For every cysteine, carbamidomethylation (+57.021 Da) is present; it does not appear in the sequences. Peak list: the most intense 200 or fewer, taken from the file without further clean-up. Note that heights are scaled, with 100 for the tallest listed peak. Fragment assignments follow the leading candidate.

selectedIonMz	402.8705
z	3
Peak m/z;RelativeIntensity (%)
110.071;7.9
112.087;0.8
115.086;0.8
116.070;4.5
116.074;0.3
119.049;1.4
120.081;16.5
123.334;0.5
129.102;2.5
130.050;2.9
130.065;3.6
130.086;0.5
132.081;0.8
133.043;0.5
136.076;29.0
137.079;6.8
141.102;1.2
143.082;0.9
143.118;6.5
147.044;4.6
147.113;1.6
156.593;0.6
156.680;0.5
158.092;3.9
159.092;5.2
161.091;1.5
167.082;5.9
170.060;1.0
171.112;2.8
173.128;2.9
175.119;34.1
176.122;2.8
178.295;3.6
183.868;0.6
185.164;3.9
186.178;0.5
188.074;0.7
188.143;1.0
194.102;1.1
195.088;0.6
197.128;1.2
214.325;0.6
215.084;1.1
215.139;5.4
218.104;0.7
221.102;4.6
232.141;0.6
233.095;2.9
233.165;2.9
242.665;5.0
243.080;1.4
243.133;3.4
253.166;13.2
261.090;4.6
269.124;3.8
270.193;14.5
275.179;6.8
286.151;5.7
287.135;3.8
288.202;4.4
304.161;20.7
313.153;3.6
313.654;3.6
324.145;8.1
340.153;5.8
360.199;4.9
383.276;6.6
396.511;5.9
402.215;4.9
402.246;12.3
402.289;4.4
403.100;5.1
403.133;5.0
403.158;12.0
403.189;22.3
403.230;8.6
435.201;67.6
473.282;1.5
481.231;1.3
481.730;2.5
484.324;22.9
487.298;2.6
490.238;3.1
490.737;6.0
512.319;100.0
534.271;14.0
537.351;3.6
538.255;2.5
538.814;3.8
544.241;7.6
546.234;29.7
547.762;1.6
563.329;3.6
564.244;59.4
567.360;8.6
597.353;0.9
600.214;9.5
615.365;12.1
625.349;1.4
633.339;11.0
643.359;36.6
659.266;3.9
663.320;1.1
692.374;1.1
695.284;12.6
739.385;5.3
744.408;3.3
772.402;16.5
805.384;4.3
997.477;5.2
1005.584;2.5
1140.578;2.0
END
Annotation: imm(R-NH3) (112.087) | y1-NH3 (158.092) | y1 (175.119) | y1 isotope (176.122) | internal LE-CO (215.139) | y3++ (218.104) | internal EM-CO (233.095) | internal EM-H2O (243.080) | internal LE (243.133) | b2-NH3 (253.166) | internal EM (261.090) | b2 (270.193) | y2-H2O (286.151) | y2-NH3 (287.135) | y2 (304.161) | b3 (383.276) | y3 (435.201) | a4 (484.324) | b4 (512.319) | y8-H2O++ (538.255) | y4-H2O (546.234) | y4 (564.244) | a5 (615.365) | b5-H2O (625.349) | b5 (643.359) | y5 (695.284) | a6 (744.408) | b6 (772.402)
Top hit: LRLEMEMER
Confidence in the match: high, 99%
Elemental formula: C49H87N15O16S2 | Share of listed intensity explained: 57% | Bonds covered: 7 of 8 | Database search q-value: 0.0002 | Source protein: Unconventional myosin-XVIIIa (MYO18A, Q92614) | Organism: Homo sapiens | Stretches of unproven order: L1-R2

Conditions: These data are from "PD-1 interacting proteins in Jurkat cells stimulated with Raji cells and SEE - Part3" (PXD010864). The analysed material came from Homo sapiens. Affinity purification-mass spectrometry of Twin-Strep-tagged PD-1 expressed in Jurkat T cells to define the PD-1 interactome after contact with Raji B cells, with or without PD-L1 and the superantigen SEE. Cells were lysed before or 2 and 5 min after contact, with untagged PD-1 Jurkat cells as specificity controls, in three biological replicates. The runs here are peak lists from data-dependent runs used for spectral library building. The sample: strain: Jurkat T cells with Raji B cells; material: cell lysate; extract: Strep-Tactin affinity purification of PD-1 complexes. Peptides were produced with trypsin as the protease. For these measurements the instrument was Orbitrap Fusion Lumos. Charge deconvolution was applied to those fragments whose charge was readable.